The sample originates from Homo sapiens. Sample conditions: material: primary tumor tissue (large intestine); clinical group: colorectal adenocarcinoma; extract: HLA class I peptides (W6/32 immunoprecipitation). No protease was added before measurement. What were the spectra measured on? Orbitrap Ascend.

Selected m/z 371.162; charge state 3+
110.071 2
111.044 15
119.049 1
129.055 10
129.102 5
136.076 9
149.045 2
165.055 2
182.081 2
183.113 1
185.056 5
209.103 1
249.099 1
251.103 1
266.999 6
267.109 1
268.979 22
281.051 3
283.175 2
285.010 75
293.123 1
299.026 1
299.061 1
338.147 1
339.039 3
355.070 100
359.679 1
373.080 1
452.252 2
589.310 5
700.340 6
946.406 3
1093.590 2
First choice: DDYEHAAKY
Confidence: 0.90
Competing matches: -
Modified residues: none | Formula: C49H66N12O18 | Calculated mass: 1110.4618 Da | Explained intensity: 9% | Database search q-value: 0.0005 | Organism: Homo sapiens | Stretches of unproven order: D1-Y3, A6-K8
Fragment assignments: 110.071 -> immonium H, 136.076 -> immonium Y, 182.081 -> y1, 359.679 -> y6^2, 452.252 -> y4, 589.310 -> y5, 700.340 -> y6-18